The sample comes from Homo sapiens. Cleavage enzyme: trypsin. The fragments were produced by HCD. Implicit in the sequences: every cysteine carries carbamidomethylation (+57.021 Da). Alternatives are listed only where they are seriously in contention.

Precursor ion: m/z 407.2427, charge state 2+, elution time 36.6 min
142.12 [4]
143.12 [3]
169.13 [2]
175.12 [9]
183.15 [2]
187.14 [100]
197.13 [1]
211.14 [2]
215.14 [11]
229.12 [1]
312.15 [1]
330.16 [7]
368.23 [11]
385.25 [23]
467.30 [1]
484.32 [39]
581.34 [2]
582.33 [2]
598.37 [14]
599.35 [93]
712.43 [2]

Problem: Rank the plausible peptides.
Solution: TIN(deam)VPLR
Probability: 0.99

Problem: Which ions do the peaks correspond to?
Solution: 187.14 = a2; 599.35 = y5; 484.32 = y4; 385.25 = y3; 215.14 = b2; 368.23 = y3-NH3; 175.12 = y1; 330.16 = b3; 712.43 = y6; 211.14 = int(PL); 582.33 = y5-NH3; 183.15 = int(PL-CO); 312.15 = b3-H2O; 229.12 = int(IN(deam)); 197.13 = b2-H2O; 467.30 = y4-NH3

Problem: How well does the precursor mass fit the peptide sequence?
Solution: The deviation from the calculated m/z of 407.2451 is -5.8 ppm.

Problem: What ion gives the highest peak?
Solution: m/z 187.14 is assigned as a2, that is, the first 2 residues (TI), charge 1+, minus CO.

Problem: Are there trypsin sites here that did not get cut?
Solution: No missed cleavages.

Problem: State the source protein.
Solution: Complement C1q subcomponent subunit B (C1QB, P02746), residues 129 to 135.